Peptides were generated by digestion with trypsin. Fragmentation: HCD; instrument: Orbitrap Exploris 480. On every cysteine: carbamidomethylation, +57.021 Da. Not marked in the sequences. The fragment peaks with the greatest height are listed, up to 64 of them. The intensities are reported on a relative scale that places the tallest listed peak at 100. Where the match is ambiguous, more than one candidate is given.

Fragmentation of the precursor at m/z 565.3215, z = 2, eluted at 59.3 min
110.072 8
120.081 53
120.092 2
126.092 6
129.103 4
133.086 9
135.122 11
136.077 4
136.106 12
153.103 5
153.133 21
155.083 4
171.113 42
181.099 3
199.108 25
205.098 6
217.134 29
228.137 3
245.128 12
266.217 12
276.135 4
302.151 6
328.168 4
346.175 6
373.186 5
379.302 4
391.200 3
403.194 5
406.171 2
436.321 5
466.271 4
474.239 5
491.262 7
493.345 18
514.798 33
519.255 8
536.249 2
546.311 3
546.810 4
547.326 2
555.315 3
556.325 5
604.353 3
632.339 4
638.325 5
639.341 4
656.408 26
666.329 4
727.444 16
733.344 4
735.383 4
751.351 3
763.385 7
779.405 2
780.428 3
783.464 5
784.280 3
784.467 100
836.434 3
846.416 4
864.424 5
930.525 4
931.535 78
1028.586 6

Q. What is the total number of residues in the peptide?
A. Number of residues: 11.

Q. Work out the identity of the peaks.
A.
153.133,y1 +K[+6.0201]
266.217,y2 +L
379.302,y3 +L
436.321,y4 +G
493.345,y5 +G
656.408,y6 +Y
727.444,y7 +A
784.467,y8 +G
931.535,y9 +F
466.271,y9++
1028.586,y10 +P
514.798,y10++
199.108,b2 +TP
346.175,b3 +F
403.194,b4 +G
474.239,b5 +A
864.424,b9
135.122,y1-H2O
136.106,y1-NH3
181.099,b2-H2O
328.168,b3-H2O
846.416,b9-H2O
171.113,a2
836.434,a9
205.098,int FG
217.134,int PF-CO
228.137,int GGL
245.128,int PF
276.135,int FGA
302.151,int PFG
373.186,int PFGA
391.200,int YGGL
536.249,int PFGAY
120.081,imm(F)
136.077,imm(Y)

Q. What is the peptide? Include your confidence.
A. TPFGAYGGLLK[+6.0201]
Estimated confidence: 0.99
Runners-up: nothing close